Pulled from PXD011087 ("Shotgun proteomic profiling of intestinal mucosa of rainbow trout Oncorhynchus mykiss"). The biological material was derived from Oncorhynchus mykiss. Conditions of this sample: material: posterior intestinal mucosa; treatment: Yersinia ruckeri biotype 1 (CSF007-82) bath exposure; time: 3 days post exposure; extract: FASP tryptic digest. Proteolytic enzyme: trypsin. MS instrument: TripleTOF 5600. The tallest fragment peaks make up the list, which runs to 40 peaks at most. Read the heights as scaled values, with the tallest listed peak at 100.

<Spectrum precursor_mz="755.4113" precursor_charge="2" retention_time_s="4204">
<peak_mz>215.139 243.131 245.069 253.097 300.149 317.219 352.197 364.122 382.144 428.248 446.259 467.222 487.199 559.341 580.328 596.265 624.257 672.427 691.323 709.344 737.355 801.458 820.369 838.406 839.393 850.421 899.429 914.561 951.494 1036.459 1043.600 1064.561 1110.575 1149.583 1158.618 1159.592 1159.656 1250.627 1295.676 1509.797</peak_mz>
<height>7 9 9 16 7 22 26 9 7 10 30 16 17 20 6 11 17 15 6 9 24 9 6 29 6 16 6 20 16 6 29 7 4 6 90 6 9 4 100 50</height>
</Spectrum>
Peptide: TLHDELEIIEGLK
Reliability: 0.99
Chemical formula: C67H112N16O23
Monoisotopic mass: 1508.8086 Da
Precursor mass error: -0.4 ppm
Explained intensity: 71%
Backbone bonds with an ion: 10 of 12
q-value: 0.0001
Peak annotations: 215.139 = b2 | 243.131 = internal-EL | 317.219 = y3 | 352.197 = b3 | 428.248 = y4-H2O | 446.259 = y4 | 467.222 = b4 | 487.199 = internal-DELE | 559.341 = y5 | 596.265 = b5 | 672.427 = y6 | 709.344 = b6 | 801.458 = y7 | 820.369 = b7-H2O | 838.406 = b7 | 914.561 = y8 | 951.494 = b8 | 1043.600 = y9 | 1064.561 = b9 | 1158.618 = y10 | 1250.627 = b11 | 1295.676 = y11